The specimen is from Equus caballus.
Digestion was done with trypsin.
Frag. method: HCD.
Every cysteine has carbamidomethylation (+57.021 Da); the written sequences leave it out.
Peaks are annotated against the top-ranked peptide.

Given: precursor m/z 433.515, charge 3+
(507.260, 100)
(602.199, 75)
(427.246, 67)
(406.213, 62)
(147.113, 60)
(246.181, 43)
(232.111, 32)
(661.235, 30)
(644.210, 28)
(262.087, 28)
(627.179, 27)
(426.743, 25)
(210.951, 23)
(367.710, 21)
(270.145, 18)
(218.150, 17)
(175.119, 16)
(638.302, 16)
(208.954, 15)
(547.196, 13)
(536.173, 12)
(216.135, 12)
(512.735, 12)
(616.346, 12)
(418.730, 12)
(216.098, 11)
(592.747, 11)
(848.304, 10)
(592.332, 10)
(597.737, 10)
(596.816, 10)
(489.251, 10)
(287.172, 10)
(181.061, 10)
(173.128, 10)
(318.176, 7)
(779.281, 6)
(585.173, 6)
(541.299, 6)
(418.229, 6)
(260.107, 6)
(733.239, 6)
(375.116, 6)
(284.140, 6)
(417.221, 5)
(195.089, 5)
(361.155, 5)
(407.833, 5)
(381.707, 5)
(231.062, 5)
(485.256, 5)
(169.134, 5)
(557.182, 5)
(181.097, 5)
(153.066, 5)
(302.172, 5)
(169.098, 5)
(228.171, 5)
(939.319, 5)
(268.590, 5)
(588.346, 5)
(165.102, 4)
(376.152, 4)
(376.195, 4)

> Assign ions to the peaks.
147.113: y1 | 246.181: y2 | 406.213: y3 | 507.260: y4 | 638.302: y5 | 512.735: y8++ | 592.747: y9++ | 216.098: b3++ | 661.235: b5 | 228.171: y2-H2O | 489.251: y4-H2O | 644.210: b5-NH3 | 361.155: int TCV | 547.196: int CRDD

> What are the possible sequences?
- NCRDDMTCVK, 99%

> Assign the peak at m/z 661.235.
The peak at m/z 661.235 comes from b5, that is, the first 5 residues (NCRDD), charge 1+.

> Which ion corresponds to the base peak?
m/z 507.260: y4, the last 4 residues (TCVK), charge 1+.